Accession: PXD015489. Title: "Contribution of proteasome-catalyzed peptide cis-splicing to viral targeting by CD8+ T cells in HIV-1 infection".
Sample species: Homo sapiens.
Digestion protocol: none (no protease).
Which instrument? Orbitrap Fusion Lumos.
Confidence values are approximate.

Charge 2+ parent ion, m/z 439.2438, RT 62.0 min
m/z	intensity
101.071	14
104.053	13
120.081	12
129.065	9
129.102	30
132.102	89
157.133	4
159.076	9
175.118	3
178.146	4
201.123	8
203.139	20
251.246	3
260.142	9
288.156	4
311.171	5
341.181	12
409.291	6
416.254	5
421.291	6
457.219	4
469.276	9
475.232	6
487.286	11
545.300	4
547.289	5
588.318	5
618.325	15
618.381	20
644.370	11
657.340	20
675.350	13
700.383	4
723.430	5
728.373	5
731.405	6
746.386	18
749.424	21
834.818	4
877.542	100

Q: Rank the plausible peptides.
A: GAMKSLSAL
Confidence: 99%

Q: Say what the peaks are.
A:
- a2, 101.071
- immonium M, 104.053
- b2, 129.065
- y1, 132.102
- internal SA, 159.076
- internal SL, 201.123
- y2, 203.139
- internal MK, 260.142
- internal SLS, 288.156
- b5-H2O, 457.219
- b5, 475.232
- b6, 588.318
- y6, 618.381
- b7-H2O, 657.340
- b7, 675.350
- b8-H2O, 728.373
- y7-H2O, 731.405
- b8, 746.386
- y7, 749.424

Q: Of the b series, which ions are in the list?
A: b2, b5, b6, b7 and b8.

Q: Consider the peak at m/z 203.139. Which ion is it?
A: The m/z 203.139 peak is y2, meaning the last 2 residues (AL), charge 1+.

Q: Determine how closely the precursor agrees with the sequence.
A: With a calculated m/z of 439.2442, the error comes to -1.0 ppm.